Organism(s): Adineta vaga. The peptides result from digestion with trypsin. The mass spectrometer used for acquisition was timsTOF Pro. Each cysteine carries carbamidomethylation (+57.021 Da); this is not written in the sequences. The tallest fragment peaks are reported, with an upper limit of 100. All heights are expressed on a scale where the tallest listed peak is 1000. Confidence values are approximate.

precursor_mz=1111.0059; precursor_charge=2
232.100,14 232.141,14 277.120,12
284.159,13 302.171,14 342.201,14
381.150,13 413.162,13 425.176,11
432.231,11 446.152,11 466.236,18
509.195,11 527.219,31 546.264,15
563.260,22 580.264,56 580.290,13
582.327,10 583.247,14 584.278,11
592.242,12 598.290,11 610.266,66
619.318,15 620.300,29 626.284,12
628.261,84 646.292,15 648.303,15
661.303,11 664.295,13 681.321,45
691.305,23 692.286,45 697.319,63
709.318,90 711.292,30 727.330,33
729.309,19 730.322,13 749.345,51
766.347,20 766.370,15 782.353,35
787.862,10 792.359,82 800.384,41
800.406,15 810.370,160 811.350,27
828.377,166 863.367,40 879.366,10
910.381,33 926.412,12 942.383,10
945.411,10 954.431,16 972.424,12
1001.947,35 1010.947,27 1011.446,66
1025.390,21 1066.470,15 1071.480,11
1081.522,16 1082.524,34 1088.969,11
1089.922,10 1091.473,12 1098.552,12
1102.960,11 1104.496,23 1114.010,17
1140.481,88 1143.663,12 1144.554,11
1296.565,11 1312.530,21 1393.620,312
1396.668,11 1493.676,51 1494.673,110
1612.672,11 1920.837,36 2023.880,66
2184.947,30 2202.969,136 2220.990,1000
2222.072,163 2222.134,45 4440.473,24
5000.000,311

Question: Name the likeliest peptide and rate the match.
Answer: {"TLSYDFTPGVEFDETTADGR": "99%"}

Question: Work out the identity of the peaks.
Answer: precursor = 2220.990; y13 = 1393.620; b7 = 828.377; b7-H2O = 810.370; y14 = 1494.673; b6-H2O = 709.318; y10 = 1140.481; y9 = 1011.446; y13++ = 697.319; b5 = 580.264; y7 = 749.345; a7 = 800.384; b6 = 727.330; y6 = 620.300; b10 = 1081.522; y2 = 232.141; b3 = 302.171; b3-H2O = 284.159; y12 = 1296.565

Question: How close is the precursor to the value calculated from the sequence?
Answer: Expected m/z 1111.0002; deviation +5.1 ppm.

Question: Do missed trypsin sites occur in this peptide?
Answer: Missed cleavages: none.

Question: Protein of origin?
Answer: Lipocalin/cytosolic fatty-acid binding domain-containing protein (IZO911_LOCUS32956, A0A818U4H2, Adineta steineri), residues 64 to 83 (other genes whose proteins hold it: 1).

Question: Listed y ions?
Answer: y2, y6, y7, y9, y10, y12, y13 and y14.